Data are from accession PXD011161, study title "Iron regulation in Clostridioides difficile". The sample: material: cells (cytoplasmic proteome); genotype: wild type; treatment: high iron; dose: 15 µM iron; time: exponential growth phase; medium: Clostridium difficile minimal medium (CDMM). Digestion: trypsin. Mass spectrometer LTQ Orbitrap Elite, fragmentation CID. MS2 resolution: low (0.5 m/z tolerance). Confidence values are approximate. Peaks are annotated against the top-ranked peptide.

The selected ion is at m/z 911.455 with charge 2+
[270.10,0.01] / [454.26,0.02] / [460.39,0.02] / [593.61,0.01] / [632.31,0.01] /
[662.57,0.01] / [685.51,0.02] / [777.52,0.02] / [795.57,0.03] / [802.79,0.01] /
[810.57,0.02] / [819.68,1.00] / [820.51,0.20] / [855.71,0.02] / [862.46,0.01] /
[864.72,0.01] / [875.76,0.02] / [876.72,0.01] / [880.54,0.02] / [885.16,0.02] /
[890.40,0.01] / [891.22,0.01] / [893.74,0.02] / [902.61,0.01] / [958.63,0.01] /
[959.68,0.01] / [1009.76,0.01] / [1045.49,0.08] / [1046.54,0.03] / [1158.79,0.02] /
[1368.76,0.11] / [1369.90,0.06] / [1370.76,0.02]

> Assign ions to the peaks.
ion	m/z
y4	460.39
y7	795.57
y15^2	819.68
y9	1045.49
y9 M+1	1046.54
y12	1368.76
y12 M+1	1369.90

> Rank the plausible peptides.
LAPGDPLISYYGDGVER (secure)

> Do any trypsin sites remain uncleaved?
There are none.

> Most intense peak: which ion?
The ion y15^2 gives the peak at m/z 819.68; it corresponds to the last 15 residues (PGDPLISYYGDGVER), charge 2+.